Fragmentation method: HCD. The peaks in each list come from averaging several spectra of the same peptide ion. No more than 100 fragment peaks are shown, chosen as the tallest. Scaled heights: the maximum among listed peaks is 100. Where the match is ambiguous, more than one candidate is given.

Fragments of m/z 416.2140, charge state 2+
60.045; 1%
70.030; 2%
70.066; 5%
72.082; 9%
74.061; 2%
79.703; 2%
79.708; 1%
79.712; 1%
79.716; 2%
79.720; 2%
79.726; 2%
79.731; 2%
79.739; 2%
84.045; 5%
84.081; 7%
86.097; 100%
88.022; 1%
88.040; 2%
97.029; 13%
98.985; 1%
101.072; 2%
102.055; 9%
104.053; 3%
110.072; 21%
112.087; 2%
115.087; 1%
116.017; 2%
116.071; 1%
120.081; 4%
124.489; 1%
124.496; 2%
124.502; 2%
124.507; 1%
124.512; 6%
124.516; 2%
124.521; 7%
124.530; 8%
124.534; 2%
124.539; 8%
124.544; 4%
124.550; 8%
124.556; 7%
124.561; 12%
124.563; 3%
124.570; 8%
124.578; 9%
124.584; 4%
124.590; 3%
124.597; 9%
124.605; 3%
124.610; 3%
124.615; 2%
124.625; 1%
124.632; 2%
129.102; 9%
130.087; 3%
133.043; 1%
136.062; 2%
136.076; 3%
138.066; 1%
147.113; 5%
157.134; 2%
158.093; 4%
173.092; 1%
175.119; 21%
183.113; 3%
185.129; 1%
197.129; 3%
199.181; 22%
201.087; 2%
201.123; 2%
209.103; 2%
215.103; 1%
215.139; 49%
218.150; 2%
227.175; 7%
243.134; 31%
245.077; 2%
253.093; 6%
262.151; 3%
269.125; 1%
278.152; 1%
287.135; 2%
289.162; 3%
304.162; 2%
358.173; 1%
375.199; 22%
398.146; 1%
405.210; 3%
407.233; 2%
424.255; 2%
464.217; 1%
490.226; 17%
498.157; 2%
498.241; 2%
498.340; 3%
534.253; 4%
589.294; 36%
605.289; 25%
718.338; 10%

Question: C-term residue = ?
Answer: R, that is, arginine.

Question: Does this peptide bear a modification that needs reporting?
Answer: No, none.

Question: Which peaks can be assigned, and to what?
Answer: imm. V at 72.082, imm. E-H2O at 84.045, imm. L/I at 86.097, imm. D at 88.040, imm. E at 102.055, imm. R-NH3 at 112.087, y1-NH3 at 158.093, internal-AE-CO at 173.092, y1 at 175.119, internal-AE at 201.087, internal-VD at 215.103, a2 at 215.139, b2 at 243.134, y2-NH3 at 287.135, y2 at 304.162, y3-NH3 at 358.173, y3 at 375.199, y4 at 490.226, y5 at 589.294, y6 at 718.338

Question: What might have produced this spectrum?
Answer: LEVDAER - 99%

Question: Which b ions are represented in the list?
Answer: b2.

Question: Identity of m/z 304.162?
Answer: Ion y2 is the peak at m/z 304.162: the last 2 residues (ER), charge 1+.

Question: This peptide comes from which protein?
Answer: Probable zinc protease PqqL (pqqL, P31828), residues 155 to 161.